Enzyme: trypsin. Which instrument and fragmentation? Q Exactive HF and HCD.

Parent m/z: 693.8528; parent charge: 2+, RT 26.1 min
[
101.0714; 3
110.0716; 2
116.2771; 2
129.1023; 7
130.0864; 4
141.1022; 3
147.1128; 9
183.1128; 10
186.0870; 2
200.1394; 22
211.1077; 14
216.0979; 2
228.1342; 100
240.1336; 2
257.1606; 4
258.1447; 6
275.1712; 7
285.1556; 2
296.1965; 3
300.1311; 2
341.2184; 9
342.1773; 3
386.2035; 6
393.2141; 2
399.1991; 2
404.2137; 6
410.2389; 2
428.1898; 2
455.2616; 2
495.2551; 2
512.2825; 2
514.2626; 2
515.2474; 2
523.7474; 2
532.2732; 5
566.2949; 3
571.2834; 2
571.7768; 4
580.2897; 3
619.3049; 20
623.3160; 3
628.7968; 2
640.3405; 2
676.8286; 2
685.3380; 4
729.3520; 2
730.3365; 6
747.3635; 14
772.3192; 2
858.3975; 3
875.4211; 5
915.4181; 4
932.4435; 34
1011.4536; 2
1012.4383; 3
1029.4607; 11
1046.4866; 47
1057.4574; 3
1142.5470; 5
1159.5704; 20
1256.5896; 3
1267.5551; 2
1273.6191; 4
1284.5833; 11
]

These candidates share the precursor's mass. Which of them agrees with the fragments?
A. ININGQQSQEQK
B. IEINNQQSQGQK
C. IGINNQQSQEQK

(A)

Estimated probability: 99%
Annotated peaks: 101.07 -> immonium Q, 129.10 -> y1-18, 130.09 -> y1-17, 147.11 -> y1, 186.09 -> internal GQ, 200.14 -> a2, 211.11 -> b2-17, 216.10 -> internal QS, 228.13 -> b2, 257.16 -> y2-18, 258.14 -> y2-17, 275.17 -> y2, 285.16 -> internal ING, 300.13 -> internal NGQ, 341.22 -> b3, 342.18 -> internal NIN, 386.20 -> y3-18, 399.20 -> internal NING, 404.21 -> y3, 428.19 -> internal NGQQ, 455.26 -> b4, 495.26 -> b5-17, 512.28 -> b5, 514.26 -> y4-18, 515.25 -> y4-17, 523.75 -> y9^2+, 532.27 -> y4, 571.28 -> y10-18^2+, 571.78 -> y10-17^2+, 580.29 -> y10^2+, 619.30 -> y5, 623.32 -> b6-17, 628.80 -> y11-17^2+, 640.34 -> b6, 685.34 -> precursor-17^2+, 729.35 -> y6-18, 730.34 -> y6-17, 747.36 -> y6, 858.40 -> y7-17, 875.42 -> y7, 915.42 -> y8-17, 932.44 -> y8, 1029.46 -> y9-17, 1046.49 -> y9, 1142.55 -> y10-17, 1159.57 -> y10, 1256.59 -> y11-17, 1273.62 -> y11